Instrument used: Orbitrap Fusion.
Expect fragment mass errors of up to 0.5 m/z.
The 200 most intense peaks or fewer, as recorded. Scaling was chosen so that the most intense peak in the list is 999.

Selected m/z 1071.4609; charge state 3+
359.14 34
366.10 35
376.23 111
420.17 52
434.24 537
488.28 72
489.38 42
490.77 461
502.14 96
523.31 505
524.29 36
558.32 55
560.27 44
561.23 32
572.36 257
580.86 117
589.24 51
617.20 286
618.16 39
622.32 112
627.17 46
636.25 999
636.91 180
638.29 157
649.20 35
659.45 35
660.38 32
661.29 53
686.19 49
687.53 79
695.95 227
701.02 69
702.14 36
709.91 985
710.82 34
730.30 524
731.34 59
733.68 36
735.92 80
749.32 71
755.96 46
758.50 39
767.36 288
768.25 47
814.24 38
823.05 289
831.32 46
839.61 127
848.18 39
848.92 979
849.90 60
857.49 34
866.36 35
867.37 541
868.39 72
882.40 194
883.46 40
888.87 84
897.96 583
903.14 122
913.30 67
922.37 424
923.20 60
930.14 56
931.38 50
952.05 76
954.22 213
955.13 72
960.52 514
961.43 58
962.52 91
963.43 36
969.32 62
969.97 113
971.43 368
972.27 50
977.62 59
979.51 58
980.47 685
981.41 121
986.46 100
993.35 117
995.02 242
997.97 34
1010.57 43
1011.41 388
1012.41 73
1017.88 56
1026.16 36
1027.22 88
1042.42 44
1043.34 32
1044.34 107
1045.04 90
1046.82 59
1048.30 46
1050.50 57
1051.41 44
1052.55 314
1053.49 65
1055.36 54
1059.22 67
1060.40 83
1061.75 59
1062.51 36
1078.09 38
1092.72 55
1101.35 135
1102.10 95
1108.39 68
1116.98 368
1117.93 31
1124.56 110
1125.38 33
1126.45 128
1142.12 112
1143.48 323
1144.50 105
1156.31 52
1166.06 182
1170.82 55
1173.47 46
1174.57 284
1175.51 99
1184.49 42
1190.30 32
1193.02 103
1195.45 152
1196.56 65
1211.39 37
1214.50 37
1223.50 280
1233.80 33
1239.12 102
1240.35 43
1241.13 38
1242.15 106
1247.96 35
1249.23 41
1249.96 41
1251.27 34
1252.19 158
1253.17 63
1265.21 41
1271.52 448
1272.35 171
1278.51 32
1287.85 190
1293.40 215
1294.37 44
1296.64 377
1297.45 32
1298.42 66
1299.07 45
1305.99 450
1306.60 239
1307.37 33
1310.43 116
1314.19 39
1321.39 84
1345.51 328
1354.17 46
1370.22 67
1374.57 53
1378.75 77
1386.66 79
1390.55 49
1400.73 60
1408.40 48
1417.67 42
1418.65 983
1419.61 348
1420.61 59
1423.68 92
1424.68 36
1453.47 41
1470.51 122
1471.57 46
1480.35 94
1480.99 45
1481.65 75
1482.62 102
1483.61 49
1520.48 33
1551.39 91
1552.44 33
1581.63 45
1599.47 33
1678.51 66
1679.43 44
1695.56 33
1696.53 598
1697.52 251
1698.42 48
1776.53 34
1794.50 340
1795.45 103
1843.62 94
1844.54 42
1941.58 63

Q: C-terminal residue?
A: Lysine, written K.

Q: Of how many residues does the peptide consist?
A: Residue count: 21.

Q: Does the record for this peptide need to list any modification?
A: Yes, as follows: a TMT 6/10/11-plex tag on the N-terminus, carbamidomethylation on C12, phosphorylation on S14 and a TMT 6/10/11-plex tag on K21.

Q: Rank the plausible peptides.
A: (tmt)-EEEIHIYQFPEC(cam)DS(ph)DEDEDFK(tmt)
Confidence: near certain, 99%

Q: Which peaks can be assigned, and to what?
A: 376.23 = y(1), 434.24 = b(5)^2, 488.28 = b(2), 490.77 = b(6)^2, 523.31 = y(2), 524.29 = y(2)+i, 572.36 = b(7)^2, 589.24 = a(3), 617.20 = b(3), 618.16 = b(3)+i, 636.25 = b(8)^2, 638.29 = y(3), 709.91 = b(9)^2, 730.30 = b(4), 731.34 = b(4)+i, 735.92 = y(10)-H3PO4^2, 767.36 = y(4), 768.25 = y(4)+i, 823.05 = b(11)^2, 848.92 = y(12)-H3PO4^2 or y(11)^2, 867.37 = b(5), 868.39 = b(5)+i, 882.40 = y(5), 883.46 = y(5)+i, 888.87 = y(12)-H2O^2, 897.96 = y(12)^2, 922.37 = y(13)-H3PO4^2, 960.52 = b(13)^2, 962.52 = b(6)-H2O or y(13)-H2O^2, 971.43 = y(13)^2, 980.47 = b(6), 981.41 = b(6)+i, 986.46 = y(14)-H3PO4^2, 993.35 = y(6)-H2O, 995.02 = b(14)-H3PO4^2, 1011.41 = y(6), 1012.41 = y(6)+i, 1044.34 = b(14)^2, 1052.55 = b(15)-H3PO4^2, 1101.35 = b(15)^2, 1116.98 = y(15)^2 or b(16)-H3PO4^2, 1124.56 = y(16)-H3PO4^2, 1126.45 = y(7), 1143.48 = b(7), 1144.50 = b(7)+i, 1166.06 = b(16)^2, 1173.47 = y(16)^2, 1174.57 = b(17)-H3PO4^2, 1193.02 = y(17)-H3PO4^2, 1195.45 = y(8)-H3PO4, 1196.56 = y(8)-H3PO4+i, 1223.50 = b(17)^2, 1239.12 = b(18)-H3PO4^2, 1242.15 = y(17)^2, 1271.52 = b(8), 1272.35 = b(8)+i, 1287.85 = b(18)^2, 1293.40 = y(8), 1294.37 = y(8)+i, 1296.64 = b(19)-H3PO4^2, 1310.43 = y(9)-H3PO4, 1345.51 = b(19)^2, 1370.22 = b(20)-H3PO4^2, 1408.40 = y(9), 1418.65 = b(9), 1419.61 = b(9)+i, 1470.51 = y(10)-H3PO4, 1471.57 = y(10)-H3PO4+i, 1794.50 = y(12), 1795.45 = y(12)+i, 1843.62 = y(13)-H3PO4, 1844.54 = y(13)-H3PO4+i, 1941.58 = y(13)

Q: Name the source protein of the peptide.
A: Septin-1 (SEPTIN1, Q8WYJ6), residues 198 to 218.